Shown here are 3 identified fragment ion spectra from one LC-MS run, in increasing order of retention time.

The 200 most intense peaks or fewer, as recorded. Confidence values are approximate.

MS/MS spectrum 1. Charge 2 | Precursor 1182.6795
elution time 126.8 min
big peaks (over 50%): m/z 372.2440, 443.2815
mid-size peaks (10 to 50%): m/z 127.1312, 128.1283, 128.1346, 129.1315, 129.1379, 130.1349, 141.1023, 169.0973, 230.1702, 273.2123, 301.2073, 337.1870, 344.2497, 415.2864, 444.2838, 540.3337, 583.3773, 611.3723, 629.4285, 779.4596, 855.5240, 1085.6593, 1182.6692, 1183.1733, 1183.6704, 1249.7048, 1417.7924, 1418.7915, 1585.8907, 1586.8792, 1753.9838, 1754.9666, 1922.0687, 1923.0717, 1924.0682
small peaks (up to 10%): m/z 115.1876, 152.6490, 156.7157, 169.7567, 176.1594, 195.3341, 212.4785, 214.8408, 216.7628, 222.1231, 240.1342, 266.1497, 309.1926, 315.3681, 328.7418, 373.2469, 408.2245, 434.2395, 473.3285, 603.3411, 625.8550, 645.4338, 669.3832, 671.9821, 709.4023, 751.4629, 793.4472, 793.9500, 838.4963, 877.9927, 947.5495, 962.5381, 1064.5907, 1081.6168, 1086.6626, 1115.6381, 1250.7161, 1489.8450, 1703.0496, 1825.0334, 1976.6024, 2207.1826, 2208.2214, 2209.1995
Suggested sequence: (tmt)-AAAPAPAPAPAPAPEPERPK(tmt) (prob. 0.99)
Modified residues: a TMT 6/10/11-plex tag on the N-terminus and a TMT 6/10/11-plex tag on K20
Precursor neutral mass: 2363.344 Da
Residues the ladder does not order: P6-A7, P8-A9, P10-A11, P12-A13, P14-E15, P16-E17, P19-K20
Fragment ions: [(443.2815, "b3"), (372.2440, "b2"), (129.1379, "reporter ion"), (130.1349, "reporter ion"), (230.1702, "intact tag"), (301.2073, "b1"), (611.3723, "b5"), (169.0973, "int AP"), (129.1315, "reporter ion"), (128.1346, "reporter ion"), (1922.0687, "y17"), (855.5240, "y5"), (127.1312, "reporter ion"), (1923.0717, "y17 M+1"), (128.1283, "reporter ion"), (344.2497, "a2"), (1753.9838, "y15"), (1585.8907, "y13"), (337.1870, "int APAP"), (415.2864, "a3"), (1417.7924, "y11"), (1249.7048, "y9"), (1182.6692, "prec++"), (583.3773, "a5"), (1183.1733, "prec++ M+1"), (1418.7915, "y11 M+1"), (444.2838, "b3 M+1"), (779.4596, "b7"), (141.1023, "int AP-CO"), (540.3337, "b4"), (1924.0682, "y17 M+2"), (629.4285, "y3"), (273.2123, "a1"), (1183.6704, "prec++ M+2"), (709.4023, "y11++"), (473.3285, "y2"), (793.4472, "y13++"), (266.1497, "int PAP"), (1250.7161, "y9 M+1"), (1081.6168, "y7"), (838.4963, "y5-NH3"), (751.4629, "a7"), (1064.5907, "y7-NH3"), (947.5495, "b9"), (240.1342, "int AAP"), (373.2469, "b2 M+1"), (793.9500, "y13++ M+1"), (1115.6381, "b11"), (434.2395, "int PAPAP")]

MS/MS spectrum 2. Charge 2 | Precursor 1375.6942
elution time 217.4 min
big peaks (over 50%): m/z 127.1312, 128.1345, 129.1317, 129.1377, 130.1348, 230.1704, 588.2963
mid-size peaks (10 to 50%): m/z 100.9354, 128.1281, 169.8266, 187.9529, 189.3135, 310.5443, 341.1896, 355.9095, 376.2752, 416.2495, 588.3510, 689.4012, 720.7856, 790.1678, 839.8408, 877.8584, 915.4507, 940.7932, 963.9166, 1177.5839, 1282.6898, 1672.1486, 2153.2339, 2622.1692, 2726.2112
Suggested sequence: (tmt)-WGDAGAQYVVESTGVFTTM(ox)EK(tmt) (prob. 0.90)
Modified residues: a TMT 6/10/11-plex tag on the N-terminus, oxidation on M19 and a TMT 6/10/11-plex tag on K21
Precursor neutral mass: 2749.374 Da
Residues the ladder does not order: G2-D3, A4-Q7, Y8-V9, V10-E20
Fragment ions: [(129.1317, "reporter ion"), (130.1348, "reporter ion"), (129.1377, "reporter ion"), (230.1704, "intact tag"), (127.1312, "reporter ion"), (588.2963, "b3"), (128.1345, "reporter ion"), (128.1281, "reporter ion"), (376.2752, "y1"), (689.4012, "y4-CH4SO"), (1177.5839, "b9"), (915.4507, "b7"), (416.2495, "b1"), (588.3510, "y3-CH4SO")]

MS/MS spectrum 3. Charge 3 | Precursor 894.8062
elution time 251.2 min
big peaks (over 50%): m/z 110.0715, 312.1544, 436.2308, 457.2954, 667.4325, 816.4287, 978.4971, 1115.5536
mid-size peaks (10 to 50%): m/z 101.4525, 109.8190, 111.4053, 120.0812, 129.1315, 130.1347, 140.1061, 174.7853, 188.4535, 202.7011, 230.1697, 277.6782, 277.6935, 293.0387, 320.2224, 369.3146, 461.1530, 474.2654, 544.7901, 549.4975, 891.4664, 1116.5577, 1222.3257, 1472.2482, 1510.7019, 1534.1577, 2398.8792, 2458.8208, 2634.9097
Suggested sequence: (tmt)-INPIC(mmts)PVDLVIDHSIQVDFNR (prob. 0.90)
Modified residues: a TMT 6/10/11-plex tag on the N-terminus and methylthio (MMTS) blocking on C5
Precursor neutral mass: 2681.397 Da
Residues the ladder does not order: I1-N2, P3-I4, P6-D12, I15-D18, F19-R21
Fragment ions: [(110.0715, "imm(H)"), (816.4287, "b5"), (312.1544, "int PVD"), (457.2954, "b2"), (436.2308, "y3"), (1115.5536, "y9"), (978.4971, "y8"), (667.4325, "b4"), (129.1315, "reporter ion"), (891.4664, "y7"), (230.1697, "intact tag"), (1116.5577, "y9 M+1"), (461.1530, "int C(mmts)PVD"), (130.1347, "reporter ion"), (120.0812, "imm(F)")]

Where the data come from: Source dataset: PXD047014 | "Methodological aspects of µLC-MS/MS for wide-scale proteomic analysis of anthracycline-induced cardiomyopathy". Taxonomy: Oryctolagus cuniculus. Conditions of this sample: strain: New Zealand White; material: left ventricular myocardium; tmt channels: daunorubicin-treated and saline control, 3 animals each. The protease here was trypsin. Recorded with HCD fragmentation (instrument: Q Exactive).